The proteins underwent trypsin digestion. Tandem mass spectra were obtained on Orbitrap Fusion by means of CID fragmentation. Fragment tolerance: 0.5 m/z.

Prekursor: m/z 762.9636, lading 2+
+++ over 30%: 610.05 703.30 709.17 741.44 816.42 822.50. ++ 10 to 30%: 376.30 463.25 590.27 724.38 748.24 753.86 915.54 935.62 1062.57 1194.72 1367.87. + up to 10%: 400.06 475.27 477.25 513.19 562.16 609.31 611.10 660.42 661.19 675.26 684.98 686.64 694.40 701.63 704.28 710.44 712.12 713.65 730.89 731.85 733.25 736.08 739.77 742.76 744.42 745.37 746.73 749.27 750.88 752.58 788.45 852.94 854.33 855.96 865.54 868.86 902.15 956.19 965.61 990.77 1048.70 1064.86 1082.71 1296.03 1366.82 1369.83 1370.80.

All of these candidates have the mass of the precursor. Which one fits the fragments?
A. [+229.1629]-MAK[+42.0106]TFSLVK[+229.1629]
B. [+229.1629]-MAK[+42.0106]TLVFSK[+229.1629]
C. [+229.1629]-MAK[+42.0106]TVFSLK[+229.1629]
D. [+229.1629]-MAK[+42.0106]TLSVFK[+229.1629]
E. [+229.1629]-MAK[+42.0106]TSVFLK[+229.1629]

Selected: B, [+229.1629]-MAK[+42.0106]TLVFSK[+229.1629].

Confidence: probable
Ions assigned: 376.30 is y1 | 463.25 is y2 | 703.30 is b4 | 704.28 is b4 iso1 | 753.86 is p-H2O^2 | 788.45 is a5 | 816.42 is b5 | 822.50 is y5 | 915.54 is b6 | 1062.57 is b7